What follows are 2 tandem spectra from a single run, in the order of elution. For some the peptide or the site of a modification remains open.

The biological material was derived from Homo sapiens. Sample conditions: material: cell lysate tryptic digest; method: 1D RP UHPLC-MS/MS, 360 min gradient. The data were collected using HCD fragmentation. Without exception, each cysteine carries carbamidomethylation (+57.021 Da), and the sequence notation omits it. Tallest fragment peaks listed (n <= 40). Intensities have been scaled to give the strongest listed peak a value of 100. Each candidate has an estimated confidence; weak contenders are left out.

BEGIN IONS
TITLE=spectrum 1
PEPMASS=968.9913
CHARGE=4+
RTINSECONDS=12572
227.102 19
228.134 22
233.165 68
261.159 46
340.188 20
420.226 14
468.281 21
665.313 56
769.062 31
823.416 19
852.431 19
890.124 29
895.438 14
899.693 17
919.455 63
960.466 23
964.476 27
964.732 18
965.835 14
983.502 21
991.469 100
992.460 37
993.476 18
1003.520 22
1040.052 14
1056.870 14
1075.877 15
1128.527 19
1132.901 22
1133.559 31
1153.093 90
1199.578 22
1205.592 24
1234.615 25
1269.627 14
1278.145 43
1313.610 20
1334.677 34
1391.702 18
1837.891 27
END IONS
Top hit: FLTNGNGCINILSYPELKPVQSINAHPSNCICIK with an M+1 precursor (0.30) / FLTN[Deamidated]GNGCINILSYPELKPVQSINAHPSNCICIK (0.30) / FLTNGN[Deamidated]GCINILSYPELKPVQSINAHPSNCICIK (0.25) / something unlisted (0.15)
Measured neutral mass: 3871.936 Da (M+1 peak)
Peaks accounted for for the first candidate:
- internal-PE, 227.102
- internal-IN, 228.134
- a2, 233.165
- b2, 261.159
- internal-PEL, 340.188
- y3, 420.226
- internal-PELK, 468.281
- y20^3, 769.062
- y21^3, 823.416
- y22^3, 852.431
- y23^3, 890.124
- y16^2, 919.455
- prec-NH3^4, 964.476
- prec-NH3^4 isotope, 964.732
- y25^3, 965.835
- y17^2, 983.502
- y8, 991.469
- y26^3, 1003.520
- y18^2, 1040.052
- y27^3, 1056.870
- y28^3, 1075.877
- y9, 1128.527
- y30^3, 1132.901
- y20^2, 1153.093
- y10, 1199.578
- y21^2, 1234.615
- y22-NH3^2, 1269.627
- y22^2, 1278.145
- y11, 1313.610
- y23^2, 1334.677
- y16, 1837.891

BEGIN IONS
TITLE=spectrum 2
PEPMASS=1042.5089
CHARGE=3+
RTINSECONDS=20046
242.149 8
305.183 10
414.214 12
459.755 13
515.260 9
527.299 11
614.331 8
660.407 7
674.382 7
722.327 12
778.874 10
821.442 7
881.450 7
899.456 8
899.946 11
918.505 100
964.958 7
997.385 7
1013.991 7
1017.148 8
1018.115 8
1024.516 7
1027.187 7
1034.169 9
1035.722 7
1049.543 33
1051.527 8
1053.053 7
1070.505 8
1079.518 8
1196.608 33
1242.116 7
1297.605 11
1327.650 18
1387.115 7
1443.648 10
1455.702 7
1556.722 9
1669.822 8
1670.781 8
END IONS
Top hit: IYHLPQEFGDQDLLQMFMPFGNVVSAK with an M+1 precursor (0.90)
Modified residues: none
Elemental formula: C144H214N34O40S2
Explained intensity: 71%
Measured neutral mass: 3124.505 Da (M+1 peak)
Peaks accounted for:
- internal-LQ, 242.149
- y3, 305.183
- b3, 414.214
- y9^2, 459.755
- internal-PFGNV, 515.260
- b4, 527.299
- internal-PFGNVV, 614.331
- y7, 674.382
- b12^2, 722.327
- b13^2, 778.874
- y8, 821.442
- b7, 881.450
- b15^2, 899.456
- y9, 918.505
- b16^2, 964.958
- y10, 1049.543
- y11, 1196.608
- y12, 1327.650
- b12, 1443.648
- y13, 1455.702
- b13, 1556.722
- b14, 1669.822